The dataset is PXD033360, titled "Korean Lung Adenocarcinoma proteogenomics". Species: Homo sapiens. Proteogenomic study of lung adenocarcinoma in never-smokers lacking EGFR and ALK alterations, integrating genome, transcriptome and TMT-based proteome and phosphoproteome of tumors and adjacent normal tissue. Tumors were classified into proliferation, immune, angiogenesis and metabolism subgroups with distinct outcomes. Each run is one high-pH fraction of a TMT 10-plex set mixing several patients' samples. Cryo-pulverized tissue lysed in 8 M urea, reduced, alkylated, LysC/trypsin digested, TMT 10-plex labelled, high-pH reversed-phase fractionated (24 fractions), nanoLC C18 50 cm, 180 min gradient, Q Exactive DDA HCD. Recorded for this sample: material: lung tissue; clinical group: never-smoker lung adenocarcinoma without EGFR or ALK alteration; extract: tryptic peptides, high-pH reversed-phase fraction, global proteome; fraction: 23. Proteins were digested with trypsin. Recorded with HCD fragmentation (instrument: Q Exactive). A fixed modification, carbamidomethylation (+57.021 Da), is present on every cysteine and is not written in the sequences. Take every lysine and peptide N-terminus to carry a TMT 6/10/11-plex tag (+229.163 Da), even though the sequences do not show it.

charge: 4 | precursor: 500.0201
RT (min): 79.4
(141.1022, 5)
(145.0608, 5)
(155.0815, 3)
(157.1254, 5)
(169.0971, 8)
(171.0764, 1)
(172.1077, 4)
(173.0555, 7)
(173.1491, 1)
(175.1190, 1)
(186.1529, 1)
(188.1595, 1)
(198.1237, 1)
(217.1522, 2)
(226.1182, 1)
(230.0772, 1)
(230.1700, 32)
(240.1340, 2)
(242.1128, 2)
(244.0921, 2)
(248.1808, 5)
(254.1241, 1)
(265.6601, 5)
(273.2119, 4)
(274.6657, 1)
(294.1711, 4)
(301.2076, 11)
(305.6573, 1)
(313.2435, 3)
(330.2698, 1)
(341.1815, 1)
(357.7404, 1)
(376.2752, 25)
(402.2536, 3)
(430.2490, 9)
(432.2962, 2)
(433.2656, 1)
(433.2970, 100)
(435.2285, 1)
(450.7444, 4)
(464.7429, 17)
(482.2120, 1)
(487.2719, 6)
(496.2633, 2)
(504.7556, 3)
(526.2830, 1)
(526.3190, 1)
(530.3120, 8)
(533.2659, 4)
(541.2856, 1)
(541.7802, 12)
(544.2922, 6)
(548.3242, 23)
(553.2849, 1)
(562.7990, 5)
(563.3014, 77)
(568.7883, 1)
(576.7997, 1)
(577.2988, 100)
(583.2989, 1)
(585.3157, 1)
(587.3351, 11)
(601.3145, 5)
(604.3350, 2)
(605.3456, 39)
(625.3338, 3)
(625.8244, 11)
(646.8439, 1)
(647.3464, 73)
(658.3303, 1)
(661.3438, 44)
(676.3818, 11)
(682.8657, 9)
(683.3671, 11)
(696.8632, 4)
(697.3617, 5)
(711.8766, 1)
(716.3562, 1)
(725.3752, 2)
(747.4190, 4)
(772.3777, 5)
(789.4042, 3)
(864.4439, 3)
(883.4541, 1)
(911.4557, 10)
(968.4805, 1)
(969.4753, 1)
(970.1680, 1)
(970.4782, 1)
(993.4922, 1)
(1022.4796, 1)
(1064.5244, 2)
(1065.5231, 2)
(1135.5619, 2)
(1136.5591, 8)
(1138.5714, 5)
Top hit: AEGGGGGGRPGAPAAGDGK
Confidence in the match: confident
Alternative assignments: -
Modifications: only the fixed ones; Monoisotopic mass: 1996.0492 Da; Mass error: +1.0 ppm; Intensity explained: 70%; Cleavages seen: 16 of 18; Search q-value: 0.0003; Protein match: Heterogeneous nuclear ribonucleoprotein U (HNRNPU, Q00839); Species: Homo sapiens; Order not fixed by the main ion series: P10-G11
What each peak is:
141.1022  AP-CO internal
145.0608  GD-CO internal
155.0815  PG internal
169.0971  AP internal
173.0555  GD internal
217.1522  y2²⁺
226.1182  PGA internal
230.0772  GDG internal
230.1700  intact tag
240.1340  APA internal
244.0921  EGG internal
265.6601  y3-H2O²⁺
273.2119  a1
274.6657  y3²⁺
294.1711  y4-H2O²⁺
301.2076  b1
376.2752  y1
402.2536  a2
430.2490  b2
433.2970  y2
464.7429  b9²⁺
487.2719  b3
504.7556  b10-NH3²⁺
526.2830  b4-H2O
530.3120  y3-H2O
533.2659  b11-NH3²⁺
541.7802  b11²⁺
544.2922  b4
548.3242  y3
568.7883  b12-NH3²⁺
577.2988  b12²⁺
583.2989  b5-H2O
587.3351  y4-H2O
601.3145  b5
604.3350  y11-H2O²⁺
605.3456  y4
625.8244  b13²⁺
658.3303  b6
661.3438  b14²⁺
676.3818  y5
696.8632  b15²⁺
697.3617  b15²⁺ 13C
725.3752  b16²⁺
747.4190  y6
772.3777  b8
911.4557  b9-NH3
1065.5231  b11-NH3
1136.5591  b12-NH3